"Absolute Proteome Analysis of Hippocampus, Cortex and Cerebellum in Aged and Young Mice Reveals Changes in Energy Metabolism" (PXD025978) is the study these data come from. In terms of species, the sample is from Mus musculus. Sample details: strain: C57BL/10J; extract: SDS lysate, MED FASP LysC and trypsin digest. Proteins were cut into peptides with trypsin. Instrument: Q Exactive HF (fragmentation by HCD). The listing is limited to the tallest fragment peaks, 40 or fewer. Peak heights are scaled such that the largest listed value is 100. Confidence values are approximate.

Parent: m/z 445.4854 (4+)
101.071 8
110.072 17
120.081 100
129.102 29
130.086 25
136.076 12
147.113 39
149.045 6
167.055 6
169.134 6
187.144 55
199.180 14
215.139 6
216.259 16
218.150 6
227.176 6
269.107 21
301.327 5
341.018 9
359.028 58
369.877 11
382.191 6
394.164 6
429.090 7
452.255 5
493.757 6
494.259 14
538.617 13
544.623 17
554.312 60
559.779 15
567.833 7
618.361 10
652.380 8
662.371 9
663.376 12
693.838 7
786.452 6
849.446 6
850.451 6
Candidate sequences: {"FGSDHTGVGRSIVYGVK": "fairly confident"}
Modifications: none
Theoretical neutral mass: 1777.9111 Da
Intensity explained: 38%
Bond coverage: 4 of 16
Protein: Shiftless antiviral inhibitor of ribosomal frameshifting protein homolog (Shfl, Q8CAK3)
Order not shown by the fragments: G2-H5, G7-V16
Peaks accounted for: 110.072 immonium H, 120.081 immonium F, 129.102 y1-H2O, 130.086 y1-NH3, 136.076 immonium Y, 147.113 y1, 544.623 y16+++, 567.833 y11++, 618.361 y12++